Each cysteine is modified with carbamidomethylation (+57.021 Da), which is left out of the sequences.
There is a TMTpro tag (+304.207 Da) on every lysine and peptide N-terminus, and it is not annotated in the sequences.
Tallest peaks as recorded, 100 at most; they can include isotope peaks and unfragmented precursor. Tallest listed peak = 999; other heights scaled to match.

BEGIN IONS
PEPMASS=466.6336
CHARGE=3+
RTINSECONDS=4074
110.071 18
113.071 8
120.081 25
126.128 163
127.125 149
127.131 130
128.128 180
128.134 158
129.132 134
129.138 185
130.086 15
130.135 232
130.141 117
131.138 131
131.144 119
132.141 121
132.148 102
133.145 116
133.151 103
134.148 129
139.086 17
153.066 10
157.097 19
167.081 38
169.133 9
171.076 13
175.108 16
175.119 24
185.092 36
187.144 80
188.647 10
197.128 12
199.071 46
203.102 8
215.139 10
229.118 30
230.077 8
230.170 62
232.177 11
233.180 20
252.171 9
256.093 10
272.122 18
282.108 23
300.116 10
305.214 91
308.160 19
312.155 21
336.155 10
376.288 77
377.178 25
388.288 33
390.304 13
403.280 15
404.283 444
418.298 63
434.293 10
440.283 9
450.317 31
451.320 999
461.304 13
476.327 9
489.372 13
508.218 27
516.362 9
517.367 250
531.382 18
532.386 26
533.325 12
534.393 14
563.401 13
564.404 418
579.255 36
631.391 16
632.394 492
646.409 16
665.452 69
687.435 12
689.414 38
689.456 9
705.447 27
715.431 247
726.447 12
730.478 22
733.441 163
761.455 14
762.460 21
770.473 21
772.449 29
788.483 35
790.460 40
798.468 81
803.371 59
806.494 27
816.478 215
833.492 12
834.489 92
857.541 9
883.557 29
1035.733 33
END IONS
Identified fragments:
451.320: y1 +K
564.404: y2 +L
665.452: y3 +T
404.283: b1 +V
517.367: b2 +L
632.394: b3 +D
733.441: b4 +T
834.489: b5 +T
434.293: y1-NH3
715.431: b4-H2O
816.478: b5-H2O
376.288: a1
489.372: a2
705.447: a4
806.494: a5
175.108: TT-CO internal
185.092: TT-H2O internal
187.144: TL-CO internal
197.128: TL-H2O internal
203.102: TT internal
215.139: TL internal
229.118: LD internal
305.214: intact tag
126.128: tag reporter
127.125: tag reporter
127.131: tag reporter
128.128: tag reporter
128.134: tag reporter
129.132: tag reporter
129.138: tag reporter
130.135: tag reporter
130.141: tag reporter
131.138: tag reporter
131.144: tag reporter
132.141: tag reporter
132.148: tag reporter
133.145: tag reporter
133.151: tag reporter
134.148: tag reporter
Matches:
- VLDTTLK (0.99)
Modifications: only the fixed ones | Formula: C51[13C]14H114N10[15N]4O18 | Calculated mass: 1396.8787 Da | Precursor error: +0.2 ppm | Backbone bonds with an ion: 6 of 6 | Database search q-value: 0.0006 | Taxon: Rattus norvegicus | Neutral mass: 1396.879 Da | Stretches of unproven order: none

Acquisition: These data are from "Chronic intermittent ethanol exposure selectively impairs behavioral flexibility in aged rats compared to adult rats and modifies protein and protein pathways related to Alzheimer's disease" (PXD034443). Organism: Rattus norvegicus. Experimental condition: material: hippocampus; time: young adult (8 weeks old at start); tmt mix: ethanol gavage and water gavage rats; fraction: 10. The proteins were cleaved with trypsin. Data were collected on Q Exactive HF.